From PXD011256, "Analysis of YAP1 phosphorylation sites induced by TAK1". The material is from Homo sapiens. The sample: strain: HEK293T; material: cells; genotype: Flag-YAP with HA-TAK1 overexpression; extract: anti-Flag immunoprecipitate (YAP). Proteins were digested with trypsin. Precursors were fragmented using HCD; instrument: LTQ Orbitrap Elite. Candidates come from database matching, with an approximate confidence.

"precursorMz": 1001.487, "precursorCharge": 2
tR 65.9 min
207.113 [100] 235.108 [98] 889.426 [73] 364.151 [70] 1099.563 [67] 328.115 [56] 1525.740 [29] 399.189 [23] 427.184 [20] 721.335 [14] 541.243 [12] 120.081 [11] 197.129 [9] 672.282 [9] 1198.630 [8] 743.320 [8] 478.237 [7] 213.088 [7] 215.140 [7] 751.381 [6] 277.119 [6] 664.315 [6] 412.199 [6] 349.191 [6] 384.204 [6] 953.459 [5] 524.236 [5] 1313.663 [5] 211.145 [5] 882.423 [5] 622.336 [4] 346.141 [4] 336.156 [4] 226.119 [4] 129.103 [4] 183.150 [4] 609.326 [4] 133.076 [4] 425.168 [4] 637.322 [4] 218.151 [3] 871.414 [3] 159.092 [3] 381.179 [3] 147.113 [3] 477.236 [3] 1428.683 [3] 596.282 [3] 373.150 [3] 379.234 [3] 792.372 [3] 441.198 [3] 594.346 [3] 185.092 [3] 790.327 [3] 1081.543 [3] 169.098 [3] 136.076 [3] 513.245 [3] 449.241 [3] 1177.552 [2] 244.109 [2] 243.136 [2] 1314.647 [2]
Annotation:
| m/z | ion |
|---|---|
| 147.11 | y1 +K |
| 218.15 | y2 +A |
| 349.19 | y3 +M |
| 478.24 | y4 +E |
| 664.32 | y5 +W |
| 721.34 | y6 +G |
| 792.37 | y7 +A |
| 889.43 | y8 +P |
| 1099.56 | y10 +PL |
| 1198.63 | y11 +V |
| 1313.66 | y12 +D |
| 1428.68 | y13 +D |
| 1525.74 | y14 +P |
| 235.11 | b2 +SF |
| 364.15 | b3 +E |
| 477.24 | b4 +I |
| 129.10 | y1-H2O |
| 871.41 | y8-H2O |
| 1081.54 | y10-H2O |
| 346.14 | b3-H2O |
| 207.11 | a2 |
| 336.16 | a3 |
| 449.24 | a4 |
| 169.10 | PA internal |
| 183.15 | IP-CO internal |
| 185.09 | PD-CO internal |
| 197.13 | VP internal |
| 211.15 | IP internal |
| 213.09 | PD internal |
| 215.14 | EI-CO internal |
| 226.12 | PAG internal |
| 243.14 | EI internal |
| 244.11 | GW internal |
| 277.12 | FE internal |
| 328.12 | PDD internal |
| 373.15 | GWE internal |
| 379.23 | PLPA internal |
| 412.20 | PAGW internal |
| 427.18 | PDDV internal |
| 441.20 | IPDD internal |
| 524.24 | PDDVP internal |
| 541.24 | PAGWE internal |
| 622.34 | PLPAGW internal |
| 637.32 | PDDVPL internal |
| 672.28 | PAGWEM internal |
| 120.08 | imm. F |
| 159.09 | imm. W |
Candidate peptides: {"SFEIPDDVPLPAGWEMAK": "high, 99%"}
Chemical formula: C92H136N20O28S
Theoretical neutral mass: 2000.9554 Da
Cleavages seen: 15 of 17
Source protein: Transcriptional coactivator YAP1 (YAP1, P46937)
Position in protein: 164-181